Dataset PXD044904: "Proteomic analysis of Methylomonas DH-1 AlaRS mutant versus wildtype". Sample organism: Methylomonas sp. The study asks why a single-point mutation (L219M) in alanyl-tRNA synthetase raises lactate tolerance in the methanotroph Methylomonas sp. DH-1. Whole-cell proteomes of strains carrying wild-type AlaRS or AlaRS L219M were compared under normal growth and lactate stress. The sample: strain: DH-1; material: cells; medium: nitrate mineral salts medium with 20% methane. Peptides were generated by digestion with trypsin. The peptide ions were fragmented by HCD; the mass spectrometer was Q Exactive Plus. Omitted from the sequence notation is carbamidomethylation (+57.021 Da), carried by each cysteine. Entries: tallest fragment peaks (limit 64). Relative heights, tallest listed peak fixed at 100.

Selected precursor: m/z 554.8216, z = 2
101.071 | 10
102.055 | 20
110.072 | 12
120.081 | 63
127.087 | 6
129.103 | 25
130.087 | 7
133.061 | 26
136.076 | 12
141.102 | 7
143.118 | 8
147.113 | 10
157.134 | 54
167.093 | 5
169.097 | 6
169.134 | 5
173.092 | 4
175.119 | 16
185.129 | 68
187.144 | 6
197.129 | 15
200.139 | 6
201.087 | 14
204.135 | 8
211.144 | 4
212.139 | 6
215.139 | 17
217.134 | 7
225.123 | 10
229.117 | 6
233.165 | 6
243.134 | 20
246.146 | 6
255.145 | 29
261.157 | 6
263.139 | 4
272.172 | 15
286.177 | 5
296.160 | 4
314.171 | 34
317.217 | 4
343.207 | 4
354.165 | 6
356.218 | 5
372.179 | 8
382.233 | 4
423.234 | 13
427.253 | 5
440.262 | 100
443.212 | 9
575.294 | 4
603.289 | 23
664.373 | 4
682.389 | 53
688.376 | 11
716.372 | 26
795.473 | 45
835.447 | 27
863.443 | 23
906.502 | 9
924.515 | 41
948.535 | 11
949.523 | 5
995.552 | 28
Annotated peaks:
mz,ion
102.055,imm(E)
141.102,internal-PA-28
157.134,a2
169.097,internal-PA
173.092,internal-AE-28
175.119,y1
185.129,b2
201.087,internal-AE
211.144,internal-LP
215.139,internal-EL-28
225.123,internal-EL-18
243.134,internal-EL
255.145,y2-17
272.172,y2
286.177,a3
296.160,b3-18
314.171,b3
343.207,y3
354.165,internal-ELE-18
356.218,internal-LEL
372.179,internal-ELE
423.234,y4-17
427.253,b4
440.262,y4
443.212,internal-AELE
664.373,y6-18
682.389,y6
795.473,y7
906.502,y8-18
924.515,y8
995.552,y9
Candidate: LAELELPAPR 0.99
Mods: none | Elemental formula: C50H85N13O15 | Precursor mass error: -0.1 ppm | Matched intensity: 62% | Cleavages seen: 8 of 9 | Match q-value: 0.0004 | Protein: Carrier domain-containing protein (A1356_02525, A0AA91I3M2) | Protein positions: 2470-2479 | Order not fixed by the main ion series: E5-L6